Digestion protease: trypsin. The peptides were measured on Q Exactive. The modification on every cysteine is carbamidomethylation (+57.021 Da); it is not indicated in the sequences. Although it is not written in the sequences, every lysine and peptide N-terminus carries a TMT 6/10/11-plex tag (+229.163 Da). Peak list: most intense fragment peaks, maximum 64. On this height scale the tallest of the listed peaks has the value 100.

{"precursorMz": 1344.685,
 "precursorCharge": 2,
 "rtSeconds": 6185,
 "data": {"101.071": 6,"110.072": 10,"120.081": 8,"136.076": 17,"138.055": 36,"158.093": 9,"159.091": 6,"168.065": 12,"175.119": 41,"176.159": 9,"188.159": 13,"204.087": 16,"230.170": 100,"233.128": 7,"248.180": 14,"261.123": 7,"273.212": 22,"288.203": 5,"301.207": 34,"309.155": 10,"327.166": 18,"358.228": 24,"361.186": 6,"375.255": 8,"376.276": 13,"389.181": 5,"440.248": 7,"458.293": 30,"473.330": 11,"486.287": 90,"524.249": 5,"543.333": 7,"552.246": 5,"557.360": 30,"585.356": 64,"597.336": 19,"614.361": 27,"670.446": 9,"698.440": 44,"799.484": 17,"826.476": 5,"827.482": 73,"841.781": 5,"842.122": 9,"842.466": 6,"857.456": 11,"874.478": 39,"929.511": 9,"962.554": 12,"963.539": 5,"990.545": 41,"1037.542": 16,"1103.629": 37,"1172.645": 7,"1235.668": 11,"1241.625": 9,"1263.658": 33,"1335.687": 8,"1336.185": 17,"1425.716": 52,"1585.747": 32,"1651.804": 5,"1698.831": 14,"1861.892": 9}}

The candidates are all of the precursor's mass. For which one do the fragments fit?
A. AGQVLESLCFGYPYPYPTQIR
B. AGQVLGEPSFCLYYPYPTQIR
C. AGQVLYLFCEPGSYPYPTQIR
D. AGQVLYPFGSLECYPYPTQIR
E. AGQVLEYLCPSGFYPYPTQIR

AGQVLEYLCPSGFYPYPTQIR, listed as E. Count of matched b and y ions: 13 for A, 11 for B, 11 for C, 11 for D and 19 for E.

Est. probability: 0.99
Peaks accounted for: [(175.119, "y(1)"), (288.203, "y(2)"), (614.361, "y(5)"), (874.478, "y(7)"), (1037.542, "y(8)"), (1241.625, "y(10)"), (1425.716, "y(12)"), (1585.747, "y(13)"), (1698.831, "y(14)"), (1861.892, "y(15)"), (301.207, "b(1)"), (358.228, "b(2)"), (486.287, "b(3)"), (585.356, "b(4)"), (698.440, "b(5)"), (827.482, "b(6)"), (990.545, "b(7)"), (1103.629, "b(8)"), (1263.658, "b(9)"), (158.093, "y(1)-NH3"), (597.336, "y(5)-NH3"), (857.456, "y(7)-NH3"), (273.212, "a(1)"), (458.293, "a(3)"), (557.360, "a(4)"), (670.446, "a(5)"), (799.484, "a(6)"), (962.554, "a(7)"), (1235.668, "a(9)"), (1335.687, "p-H2O 2+"), (1336.185, "p-NH3 2+"), (233.128, "int(YP-CO)"), (261.123, "int(YP)"), (309.155, "int(PTQ-H2O)"), (327.166, "int(PTQ)"), (389.181, "int(PSGF)"), (440.248, "int(PTQI)"), (552.246, "int(PSGFY)"), (101.071, "imm(Q)"), (120.081, "imm(F)"), (136.076, "imm(Y)"), (230.170, "whole tag")]